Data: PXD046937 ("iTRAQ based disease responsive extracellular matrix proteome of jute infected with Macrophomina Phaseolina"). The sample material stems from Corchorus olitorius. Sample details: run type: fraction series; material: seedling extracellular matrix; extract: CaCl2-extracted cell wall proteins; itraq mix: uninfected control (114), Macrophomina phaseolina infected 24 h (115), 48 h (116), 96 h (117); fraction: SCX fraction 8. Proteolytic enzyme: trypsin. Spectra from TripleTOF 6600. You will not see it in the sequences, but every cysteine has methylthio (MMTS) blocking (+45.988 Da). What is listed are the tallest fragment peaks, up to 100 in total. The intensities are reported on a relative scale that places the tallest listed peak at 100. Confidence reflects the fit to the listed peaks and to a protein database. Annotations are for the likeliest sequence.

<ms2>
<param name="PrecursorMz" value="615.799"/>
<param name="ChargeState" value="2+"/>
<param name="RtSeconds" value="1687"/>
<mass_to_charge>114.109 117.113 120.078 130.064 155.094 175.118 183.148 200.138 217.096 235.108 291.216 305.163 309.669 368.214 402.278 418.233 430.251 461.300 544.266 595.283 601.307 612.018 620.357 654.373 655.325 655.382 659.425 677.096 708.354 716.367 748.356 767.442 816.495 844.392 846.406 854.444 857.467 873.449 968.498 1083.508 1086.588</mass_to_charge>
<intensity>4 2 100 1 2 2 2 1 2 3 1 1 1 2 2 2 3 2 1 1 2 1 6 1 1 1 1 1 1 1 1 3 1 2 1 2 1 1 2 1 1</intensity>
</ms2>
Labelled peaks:
y1	175.118
y5	620.357
y6	767.442
y7	854.444
y8	968.498
y9	1083.508
a2	235.108
F immonium	120.078
Peptide candidates: {"FDNSFFANLR": "99%"}
PTMs: none
Monoisotopic mass: 1229.5829 Da
Share of listed intensity explained: 67%
Cleavages seen: 6 of 9
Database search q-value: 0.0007
Source protein: Peroxidase (COLO4_33851, A0A1R3GQM1)
Location: 255-264
Species: Corchorus olitorius
Stretches of unproven order: F6-L9